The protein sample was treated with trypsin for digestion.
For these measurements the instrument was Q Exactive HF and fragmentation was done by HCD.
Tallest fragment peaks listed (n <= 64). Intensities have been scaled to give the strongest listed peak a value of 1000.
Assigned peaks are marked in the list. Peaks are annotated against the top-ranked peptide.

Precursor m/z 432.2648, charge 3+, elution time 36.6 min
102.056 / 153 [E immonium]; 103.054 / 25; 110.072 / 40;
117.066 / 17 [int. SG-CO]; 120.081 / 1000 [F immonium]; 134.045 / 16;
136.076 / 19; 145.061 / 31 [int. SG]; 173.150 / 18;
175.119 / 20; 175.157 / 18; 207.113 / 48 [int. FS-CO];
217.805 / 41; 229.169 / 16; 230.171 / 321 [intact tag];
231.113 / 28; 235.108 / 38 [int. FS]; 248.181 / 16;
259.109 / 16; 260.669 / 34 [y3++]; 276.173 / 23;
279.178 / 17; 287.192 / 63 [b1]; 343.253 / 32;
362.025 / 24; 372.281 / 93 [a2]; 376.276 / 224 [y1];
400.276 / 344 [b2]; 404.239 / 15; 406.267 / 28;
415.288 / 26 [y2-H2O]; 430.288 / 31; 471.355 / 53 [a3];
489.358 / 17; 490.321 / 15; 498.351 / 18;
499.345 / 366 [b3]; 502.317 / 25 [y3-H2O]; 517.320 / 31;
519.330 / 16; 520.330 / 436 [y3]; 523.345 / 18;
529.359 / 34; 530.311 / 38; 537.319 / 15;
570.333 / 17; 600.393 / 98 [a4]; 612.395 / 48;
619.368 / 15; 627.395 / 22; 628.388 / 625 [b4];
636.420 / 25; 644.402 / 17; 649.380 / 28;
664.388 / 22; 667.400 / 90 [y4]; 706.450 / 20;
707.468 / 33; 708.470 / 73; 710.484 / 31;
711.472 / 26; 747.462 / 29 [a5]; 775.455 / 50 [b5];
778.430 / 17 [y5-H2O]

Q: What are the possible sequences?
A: (tmt)-GIVEFSGK(tmt)
How sure: 0.99

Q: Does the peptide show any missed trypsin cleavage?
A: None were missed.